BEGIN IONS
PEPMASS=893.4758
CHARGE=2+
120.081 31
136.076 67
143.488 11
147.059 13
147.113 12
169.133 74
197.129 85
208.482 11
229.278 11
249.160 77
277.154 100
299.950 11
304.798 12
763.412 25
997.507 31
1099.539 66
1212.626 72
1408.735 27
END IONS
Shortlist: {"LYTPVLSNEQFYALK": 0.90}
Chemical formula: C85H128N18O24 | Monoisotopic mass: 1784.9349 Da | Explained intensity: 83% | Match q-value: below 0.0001 | Protein: Glutamate synthase [NADPH] large chain (gltA, P39812) | Order not shown by the fragments: L1-Y2, P4-V5, S7-L14
Peak identities: y1 = 147.113, y9 = 1099.539, y10 = 1212.626, y12 = 1408.735, b2 = 277.154, a2 = 249.160, internal-PV-CO = 169.133, internal-PV = 197.129, immonium F = 120.081, immonium Y = 136.076

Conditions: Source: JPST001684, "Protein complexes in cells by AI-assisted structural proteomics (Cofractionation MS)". The sample is from Bacillus subtilis subsp. subtilis str. 168. Conditions of this sample: strain: 168. The sample was digested using trypsin. Mass spectrometer used: Q Exactive.